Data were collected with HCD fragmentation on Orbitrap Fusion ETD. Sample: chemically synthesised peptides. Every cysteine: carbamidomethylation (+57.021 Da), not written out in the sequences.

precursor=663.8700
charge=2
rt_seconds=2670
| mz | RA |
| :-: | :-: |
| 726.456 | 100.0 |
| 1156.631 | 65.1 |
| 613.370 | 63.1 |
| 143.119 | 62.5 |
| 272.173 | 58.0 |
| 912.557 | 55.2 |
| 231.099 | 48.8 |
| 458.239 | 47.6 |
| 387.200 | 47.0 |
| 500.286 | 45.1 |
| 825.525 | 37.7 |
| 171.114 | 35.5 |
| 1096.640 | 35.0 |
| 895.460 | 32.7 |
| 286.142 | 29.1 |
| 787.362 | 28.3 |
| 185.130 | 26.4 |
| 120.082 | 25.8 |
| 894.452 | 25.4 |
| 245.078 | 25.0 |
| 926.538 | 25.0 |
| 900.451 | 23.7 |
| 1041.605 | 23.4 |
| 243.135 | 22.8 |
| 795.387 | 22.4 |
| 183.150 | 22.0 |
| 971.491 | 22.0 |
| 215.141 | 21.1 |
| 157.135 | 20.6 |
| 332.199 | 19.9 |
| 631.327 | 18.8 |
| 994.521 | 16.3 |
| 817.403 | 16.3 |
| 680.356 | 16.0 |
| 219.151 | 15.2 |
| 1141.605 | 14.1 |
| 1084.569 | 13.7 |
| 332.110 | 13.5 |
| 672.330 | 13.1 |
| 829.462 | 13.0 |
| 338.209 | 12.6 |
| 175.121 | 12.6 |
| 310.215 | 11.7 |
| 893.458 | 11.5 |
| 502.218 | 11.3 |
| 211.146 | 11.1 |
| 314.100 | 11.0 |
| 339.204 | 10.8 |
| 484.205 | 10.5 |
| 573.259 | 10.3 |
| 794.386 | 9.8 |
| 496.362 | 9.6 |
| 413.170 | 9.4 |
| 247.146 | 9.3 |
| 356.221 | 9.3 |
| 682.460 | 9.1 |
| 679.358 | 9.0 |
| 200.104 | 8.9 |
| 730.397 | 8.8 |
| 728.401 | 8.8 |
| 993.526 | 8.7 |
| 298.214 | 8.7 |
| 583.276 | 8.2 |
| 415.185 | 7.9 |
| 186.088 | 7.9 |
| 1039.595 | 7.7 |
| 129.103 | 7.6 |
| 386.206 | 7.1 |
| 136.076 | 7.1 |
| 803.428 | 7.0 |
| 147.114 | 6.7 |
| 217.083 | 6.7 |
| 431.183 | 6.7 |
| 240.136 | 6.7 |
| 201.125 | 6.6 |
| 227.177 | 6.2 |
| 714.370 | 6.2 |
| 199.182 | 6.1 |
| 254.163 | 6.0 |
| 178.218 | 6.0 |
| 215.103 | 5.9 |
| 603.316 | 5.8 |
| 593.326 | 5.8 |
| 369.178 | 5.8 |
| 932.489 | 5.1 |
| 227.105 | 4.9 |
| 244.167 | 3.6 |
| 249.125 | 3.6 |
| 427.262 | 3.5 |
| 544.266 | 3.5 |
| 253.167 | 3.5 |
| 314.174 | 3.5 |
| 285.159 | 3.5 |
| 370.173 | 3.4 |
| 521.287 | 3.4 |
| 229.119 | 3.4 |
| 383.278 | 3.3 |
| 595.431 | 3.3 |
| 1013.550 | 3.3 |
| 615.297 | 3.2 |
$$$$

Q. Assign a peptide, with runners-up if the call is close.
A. AVDESVLLLRPD
Probability: 99%

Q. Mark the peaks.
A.
| m/z | ion |
|---|---|
| 231.10 | y2 |
| 387.20 | y3 |
| 500.29 | y4 |
| 613.37 | y5 |
| 726.46 | y6 |
| 825.53 | y7 |
| 912.56 | y8 |
| 1041.61 | y9 |
| 1156.63 | y10 |
| 171.11 | b2 |
| 286.14 | b3 |
| 415.19 | b4 |
| 502.22 | b5 |
| 714.37 | b7 |
| 1096.64 | b10 |
| 370.17 | y3-17 |
| 484.21 | b5-18 |
| 583.28 | b6-18 |
| 143.12 | a2 |
| 199.18 | int LL-28 |
| 215.10 | int VD |
| 217.08 | int ES |
| 227.18 | int LL |
| 245.08 | int DE |
| 254.16 | int RP |
| 314.10 | int DES-18 |
| 332.11 | int DES |
| 383.28 | int LLR |
| 431.18 | int VDES |
| 496.36 | int LLLR |

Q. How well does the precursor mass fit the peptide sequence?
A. Theoretical m/z 663.8668; mass error +4.8 ppm.